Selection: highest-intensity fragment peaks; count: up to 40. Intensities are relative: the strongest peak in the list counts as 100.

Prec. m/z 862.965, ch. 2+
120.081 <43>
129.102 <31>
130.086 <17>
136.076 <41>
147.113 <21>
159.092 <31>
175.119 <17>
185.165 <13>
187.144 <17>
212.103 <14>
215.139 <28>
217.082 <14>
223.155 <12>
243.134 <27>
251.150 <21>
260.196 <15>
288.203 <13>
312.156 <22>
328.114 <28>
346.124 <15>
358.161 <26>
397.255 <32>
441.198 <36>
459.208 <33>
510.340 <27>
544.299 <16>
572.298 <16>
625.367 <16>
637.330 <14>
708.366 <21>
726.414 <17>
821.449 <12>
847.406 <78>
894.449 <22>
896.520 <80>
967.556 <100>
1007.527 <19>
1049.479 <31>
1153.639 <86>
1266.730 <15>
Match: LEDTLWAGLTDLHIK (confidence 99%)
Mods: none
Molecular formula: C79H125N19O24
Monoisotopic mass: 1723.9145 Da
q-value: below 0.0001
Residues the ladder does not order: L1-E2, G8-L9
Ion assignments: y9 (967.56), y10 (1153.64), y8 (896.52), b4-H2O (441.20), b4 (459.21), y3 (397.26), imm(W) (159.09), y1-H2O (129.10), a2 (215.14), int EDT-H2O (328.11), y4 (510.34), b2 (243.13), b3 (358.16), int LH (251.15), y1 (147.11), y1-NH3 (130.09), y6 (726.41), a5 (544.30), y5 (625.37), b5 (572.30), y11 (1266.73), int EDT (346.12), y2 (260.20), int DT (217.08), int LH-CO (223.16)

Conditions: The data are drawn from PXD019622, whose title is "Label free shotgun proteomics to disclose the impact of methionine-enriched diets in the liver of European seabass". The origin of the sample is Dicentrarchus labrax. The sample: material: liver; time: 85 days of feeding. Peptides were produced with trypsin as the protease. The instrument in this experiment was Q Exactive.